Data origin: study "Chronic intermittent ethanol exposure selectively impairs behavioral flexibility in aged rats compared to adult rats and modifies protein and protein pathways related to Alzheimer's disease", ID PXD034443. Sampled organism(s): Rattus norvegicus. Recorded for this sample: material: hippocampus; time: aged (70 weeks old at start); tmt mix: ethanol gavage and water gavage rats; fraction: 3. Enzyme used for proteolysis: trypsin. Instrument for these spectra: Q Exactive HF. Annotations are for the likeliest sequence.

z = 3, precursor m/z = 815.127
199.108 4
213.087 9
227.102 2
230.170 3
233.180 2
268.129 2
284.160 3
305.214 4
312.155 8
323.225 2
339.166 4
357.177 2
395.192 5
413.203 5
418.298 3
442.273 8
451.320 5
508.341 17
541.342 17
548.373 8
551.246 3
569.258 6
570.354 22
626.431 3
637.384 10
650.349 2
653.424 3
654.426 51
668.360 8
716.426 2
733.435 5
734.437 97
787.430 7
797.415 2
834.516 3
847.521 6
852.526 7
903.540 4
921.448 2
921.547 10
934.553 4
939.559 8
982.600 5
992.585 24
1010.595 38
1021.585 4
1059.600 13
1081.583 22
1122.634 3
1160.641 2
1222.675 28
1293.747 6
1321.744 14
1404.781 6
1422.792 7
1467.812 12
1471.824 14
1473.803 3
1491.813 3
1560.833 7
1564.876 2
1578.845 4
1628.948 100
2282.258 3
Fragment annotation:
m/z 451.320: y1 +K(+304.21)
m/z 508.341: y2 +G
m/z 637.384: y3 +E
m/z 734.437: y4 +P
m/z 847.521: y5 +L
m/z 934.553: y6 +S
m/z 1021.585: y7 +S
m/z 1122.634: y8 +T
m/z 442.273: b1 +(+304.21)-H
m/z 541.342: b2 +V
m/z 654.426: b3 +L
m/z 852.526: b5 +PT
m/z 939.559: b6 +S
m/z 1010.595: b7 +A
m/z 1222.675: b9 +PD
m/z 1321.744: b10 +V
m/z 1422.792: b11 +T
m/z 716.426: y4-H2O
m/z 787.430: y13-H2O(2+)
m/z 834.516: b5-H2O
m/z 921.547: b6-H2O
m/z 992.585: b7-H2O
m/z 1404.781: b11-H2O
m/z 1491.813: b12-H2O
m/z 1578.845: b13-H2O
m/z 626.431: a3
m/z 982.600: a7
m/z 1293.747: a10
m/z 199.108: int(PT)
m/z 213.087: int(PD)
m/z 227.102: int(PE)
m/z 312.155: int(PDV)
m/z 357.177: int(PTSA)
m/z 413.203: int(PDVT)
m/z 569.258: int(PTSAPD)
m/z 305.214: cleaved tag
Possible identities: {"(+304.21)-HVLPTSAPDVTSSLPEGK(+304.21)": 0.99}
Modifications: a TMTpro tag on the N-terminus and a TMTpro tag on K18; Chemical formula: C96[13C]14H181N23[15N]4O34; Calculated mass: 2442.3615 Da; Share of listed intensity explained: 62%; Precursor neutral mass: 2442.359 Da; Residues whose order the peaks leave open: P4-T5, P8-D9